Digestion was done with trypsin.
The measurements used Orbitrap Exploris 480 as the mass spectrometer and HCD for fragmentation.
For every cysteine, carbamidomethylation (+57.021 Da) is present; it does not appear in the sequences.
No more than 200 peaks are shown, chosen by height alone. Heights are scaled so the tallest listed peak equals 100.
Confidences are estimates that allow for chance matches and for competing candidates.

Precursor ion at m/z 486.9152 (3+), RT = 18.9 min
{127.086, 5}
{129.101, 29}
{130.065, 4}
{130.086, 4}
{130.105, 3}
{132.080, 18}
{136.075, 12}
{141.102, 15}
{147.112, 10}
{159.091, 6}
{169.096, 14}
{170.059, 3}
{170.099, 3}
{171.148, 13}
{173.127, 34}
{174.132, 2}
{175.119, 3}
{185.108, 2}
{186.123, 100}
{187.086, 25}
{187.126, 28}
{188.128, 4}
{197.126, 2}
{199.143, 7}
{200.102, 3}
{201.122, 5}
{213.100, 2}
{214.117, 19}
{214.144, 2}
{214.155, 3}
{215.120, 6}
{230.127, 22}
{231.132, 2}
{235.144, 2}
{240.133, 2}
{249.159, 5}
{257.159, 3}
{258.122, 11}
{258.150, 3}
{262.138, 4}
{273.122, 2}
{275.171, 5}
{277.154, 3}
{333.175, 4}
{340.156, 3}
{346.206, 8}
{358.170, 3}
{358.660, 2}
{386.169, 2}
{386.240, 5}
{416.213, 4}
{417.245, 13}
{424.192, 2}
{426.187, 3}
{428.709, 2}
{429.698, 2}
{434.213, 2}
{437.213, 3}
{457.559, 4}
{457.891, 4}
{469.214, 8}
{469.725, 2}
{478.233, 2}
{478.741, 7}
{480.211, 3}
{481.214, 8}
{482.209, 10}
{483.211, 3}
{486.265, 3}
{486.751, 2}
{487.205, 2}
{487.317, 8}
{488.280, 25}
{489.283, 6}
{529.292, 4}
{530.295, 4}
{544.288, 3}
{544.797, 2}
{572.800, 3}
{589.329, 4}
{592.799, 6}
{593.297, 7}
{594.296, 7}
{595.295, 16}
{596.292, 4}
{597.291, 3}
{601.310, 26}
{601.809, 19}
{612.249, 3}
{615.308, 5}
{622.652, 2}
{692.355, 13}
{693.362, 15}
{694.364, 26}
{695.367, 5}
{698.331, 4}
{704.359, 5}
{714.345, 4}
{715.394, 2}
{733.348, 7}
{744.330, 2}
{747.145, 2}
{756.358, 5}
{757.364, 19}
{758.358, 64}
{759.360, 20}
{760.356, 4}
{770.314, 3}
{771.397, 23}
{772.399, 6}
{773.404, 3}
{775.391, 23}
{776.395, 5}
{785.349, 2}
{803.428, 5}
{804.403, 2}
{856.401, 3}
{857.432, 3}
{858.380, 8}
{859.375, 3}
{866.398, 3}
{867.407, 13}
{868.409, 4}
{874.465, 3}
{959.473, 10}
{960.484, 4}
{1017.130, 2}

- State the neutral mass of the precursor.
  1457.724 Da, i.e. (m/z − 1.00728) × 3.

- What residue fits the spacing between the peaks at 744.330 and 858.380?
  Subtraction gives 114.050, which matches the residue mass of asparagine (N) (114.043).

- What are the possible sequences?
  1. AWGGKDENIAAAQK | 0.99

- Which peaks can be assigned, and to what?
  129.10  y1-H2O
130.09  y1-NH3
130.11  y1-H2O+i
147.11  y1
159.09  imm(W)
230.13  a2
231.13  a2+i
257.16  y2-H2O
258.12  b2
258.15  y2-NH3
275.17  y2
346.21  y3
417.25  y4
429.70  b8(2+)
544.29  y10(2+)
572.80  y11(2+)
592.80  y12-NH3(2+)
593.30  y12-NH3(2+)+i
601.31  y12(2+)
601.81  y12(2+)+i
744.33  b7
858.38  b8
959.47  y9
960.48  y9+i